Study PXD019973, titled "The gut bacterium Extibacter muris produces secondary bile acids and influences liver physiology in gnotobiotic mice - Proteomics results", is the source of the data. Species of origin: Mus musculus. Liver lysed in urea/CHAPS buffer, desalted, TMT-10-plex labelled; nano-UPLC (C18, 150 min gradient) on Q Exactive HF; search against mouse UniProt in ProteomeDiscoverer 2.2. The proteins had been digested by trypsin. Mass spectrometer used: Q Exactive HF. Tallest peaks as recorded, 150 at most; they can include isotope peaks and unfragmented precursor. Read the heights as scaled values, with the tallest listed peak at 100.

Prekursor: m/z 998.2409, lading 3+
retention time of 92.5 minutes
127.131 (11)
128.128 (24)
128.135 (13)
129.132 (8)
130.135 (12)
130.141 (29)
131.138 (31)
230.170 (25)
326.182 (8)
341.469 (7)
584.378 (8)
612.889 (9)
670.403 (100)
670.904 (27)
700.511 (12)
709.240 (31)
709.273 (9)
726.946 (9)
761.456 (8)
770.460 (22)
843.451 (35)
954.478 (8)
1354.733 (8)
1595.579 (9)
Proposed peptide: (+229.16)-LK(+229.16)PEQLGDISVGNVLQPGAGAIMAR 0.90
Modifications: a TMT 6/10/11-plex tag on the N-terminus and a TMT 6/10/11-plex tag on K2 | Error: +2.1 ppm | Backbone bonds with an ion: 8 of 24 | From protein: 3-ketoacyl-CoA thiolase B, peroxisomal (Acaa1b, Q8VCH0) | Location: 78-102 | Measured neutral mass: 2991.701 Da
Assignments:
ion	m/z
reporter	127.13
reporter	128.13
reporter	128.14
reporter	129.13
reporter	130.14
reporter	130.14
reporter	131.14
tag ion	230.17
b6(2+)	584.38
b7(2+)	612.89
b8(2+)	670.40
b8(2+) iso1	670.90
b2	700.51
b9(2+)	726.95
b10-18(2+)	761.46
b10(2+)	770.46
y9	843.45
y10-17	954.48
y14	1354.73